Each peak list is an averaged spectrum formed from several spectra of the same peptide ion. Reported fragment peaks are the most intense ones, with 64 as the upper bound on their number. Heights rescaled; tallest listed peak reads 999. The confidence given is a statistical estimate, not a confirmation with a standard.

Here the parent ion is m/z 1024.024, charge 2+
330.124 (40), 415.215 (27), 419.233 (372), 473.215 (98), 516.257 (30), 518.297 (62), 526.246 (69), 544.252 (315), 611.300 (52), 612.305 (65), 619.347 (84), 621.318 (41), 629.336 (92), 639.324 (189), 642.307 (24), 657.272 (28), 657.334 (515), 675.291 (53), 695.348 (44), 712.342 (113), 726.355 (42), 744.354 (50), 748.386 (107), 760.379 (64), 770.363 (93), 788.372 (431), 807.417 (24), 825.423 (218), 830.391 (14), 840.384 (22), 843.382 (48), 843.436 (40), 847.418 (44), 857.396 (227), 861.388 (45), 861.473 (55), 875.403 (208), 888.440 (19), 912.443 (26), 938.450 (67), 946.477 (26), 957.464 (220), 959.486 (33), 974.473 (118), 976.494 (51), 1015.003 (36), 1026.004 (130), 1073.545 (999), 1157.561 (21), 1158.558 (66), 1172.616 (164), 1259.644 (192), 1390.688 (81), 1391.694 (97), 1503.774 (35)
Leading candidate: TLEEALMSVPDLETVPFR
Confidence: secure
Mods: none
Chemical formula: C91H147N21O30S
Calculated mass: 2046.0343 Da
Intensity explained: 77%
Bond coverage: 12 of 17
Explained peaks: int EEA = 330.124 | y3 = 419.233 | b4 = 473.215 | a5 = 516.257 | y4 = 518.297 | b5-H2O = 526.246 | b5 = 544.252 | y5 = 619.347 | y11-H2O(2+) = 621.318 | a6 = 629.336 | b6-H2O = 639.324 | b6 = 657.334 | y6 = 748.386 | a7 = 760.379 | b7-H2O = 770.363 | b7 = 788.372 | a8 = 847.418 | b8-H2O = 857.396 | y7 = 861.473 | b8 = 875.403 | a9 = 946.477 | b9 = 974.473 | y8 = 976.494 | prec-H2O(2+) = 1015.003 | y9 = 1073.545 | y10 = 1172.616 | y11 = 1259.644 | y12 = 1390.688 | y12 isotope = 1391.694 | y13 = 1503.774

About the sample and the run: The origin of the sample is Zea mays. Fragmentation by CID.